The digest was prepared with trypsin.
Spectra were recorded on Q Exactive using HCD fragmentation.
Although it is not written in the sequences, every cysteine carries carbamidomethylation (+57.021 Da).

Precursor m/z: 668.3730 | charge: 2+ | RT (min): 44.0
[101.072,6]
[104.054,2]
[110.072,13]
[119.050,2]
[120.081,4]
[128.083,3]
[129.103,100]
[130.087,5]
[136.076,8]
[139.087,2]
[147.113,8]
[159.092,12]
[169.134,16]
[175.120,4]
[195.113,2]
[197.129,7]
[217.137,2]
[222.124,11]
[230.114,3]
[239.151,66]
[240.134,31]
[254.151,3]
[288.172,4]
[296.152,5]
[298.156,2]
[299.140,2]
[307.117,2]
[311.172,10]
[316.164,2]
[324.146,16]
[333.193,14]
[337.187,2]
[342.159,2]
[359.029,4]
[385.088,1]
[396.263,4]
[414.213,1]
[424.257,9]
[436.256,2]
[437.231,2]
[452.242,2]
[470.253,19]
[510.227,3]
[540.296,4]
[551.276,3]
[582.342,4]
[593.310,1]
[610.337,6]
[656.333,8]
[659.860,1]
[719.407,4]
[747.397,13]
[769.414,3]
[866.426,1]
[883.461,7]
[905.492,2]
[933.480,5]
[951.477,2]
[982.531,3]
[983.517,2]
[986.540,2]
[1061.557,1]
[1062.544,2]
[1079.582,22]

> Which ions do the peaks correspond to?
{"101.072": "a1", "110.072": "imm. H", "129.103": "y1-18", "130.087": "y1-17", "147.113": "y1", "159.092": "imm. W", "169.134": "internal-PV-28", "197.129": "internal-PV", "239.151": "b2-18", "240.134": "b2-17", "296.152": "internal-WH-28", "311.172": "internal-PVN", "316.164": "y2-17", "324.146": "internal-WH", "333.193": "y2", "337.187": "b3-17", "414.213": "internal-NLW", "424.257": "internal-PVNL", "436.256": "b4-17", "437.231": "internal-LWH", "452.242": "y3-18", "470.253": "y3", "510.227": "internal-WHW", "540.296": "y8^2+", "551.276": "internal-NLWH", "610.337": "internal-PVNLW", "656.333": "y4", "659.860": "prec-17^2+", "747.397": "internal-PVNLWH", "769.414": "y5", "883.461": "y6", "982.531": "y7", "1079.582": "y8"}

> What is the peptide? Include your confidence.
  QKPVNLWHWK	high, 99%

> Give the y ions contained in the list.
y1, y2, y3, y4, y5, y6, y7 and y8.

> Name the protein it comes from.
Nitrite oxidoreductase subunit C (nrxC, Q1PZD4, Kuenenia stuttgartiensis), residues 159 to 168; the same sequence is also encoded elsewhere (other genes: 1).